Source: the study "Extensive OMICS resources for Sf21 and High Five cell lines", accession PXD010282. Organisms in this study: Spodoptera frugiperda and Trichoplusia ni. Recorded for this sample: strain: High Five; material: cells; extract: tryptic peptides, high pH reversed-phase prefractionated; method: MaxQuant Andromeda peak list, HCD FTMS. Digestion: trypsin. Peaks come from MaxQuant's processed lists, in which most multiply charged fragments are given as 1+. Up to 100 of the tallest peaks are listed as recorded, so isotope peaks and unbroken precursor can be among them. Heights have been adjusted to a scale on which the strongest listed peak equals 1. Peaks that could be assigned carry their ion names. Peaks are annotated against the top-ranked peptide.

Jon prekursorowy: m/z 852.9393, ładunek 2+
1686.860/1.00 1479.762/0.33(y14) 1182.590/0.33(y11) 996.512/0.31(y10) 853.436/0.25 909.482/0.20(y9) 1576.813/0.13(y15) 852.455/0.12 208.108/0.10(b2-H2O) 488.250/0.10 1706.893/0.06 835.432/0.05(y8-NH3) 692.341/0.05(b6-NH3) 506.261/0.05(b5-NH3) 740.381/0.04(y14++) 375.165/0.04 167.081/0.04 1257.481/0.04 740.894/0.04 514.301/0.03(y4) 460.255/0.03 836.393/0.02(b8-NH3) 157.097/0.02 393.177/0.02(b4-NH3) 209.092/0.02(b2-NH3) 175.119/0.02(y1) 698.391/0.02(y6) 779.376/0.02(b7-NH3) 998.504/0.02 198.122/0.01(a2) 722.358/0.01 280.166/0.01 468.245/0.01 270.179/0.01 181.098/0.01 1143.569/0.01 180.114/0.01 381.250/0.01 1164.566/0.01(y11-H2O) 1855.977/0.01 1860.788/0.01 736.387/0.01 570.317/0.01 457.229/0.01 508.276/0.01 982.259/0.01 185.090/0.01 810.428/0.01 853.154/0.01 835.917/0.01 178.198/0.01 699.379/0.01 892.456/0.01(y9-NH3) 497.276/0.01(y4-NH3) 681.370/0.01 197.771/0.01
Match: QPPSLWSGPGPSPLER
Probability: 99%
PTMs: none
Chemical formula: C77H117N21O23
Calculated mass: 1703.8631 Da
Mass error: +0.5 ppm
Matched intensity: 47%
Backbone bonds with an ion: 8 of 15
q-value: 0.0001
Precursor neutral mass: 1703.864 Da
Order taken from the database: P3-L5, G8-G10, P11-S12, P13-E15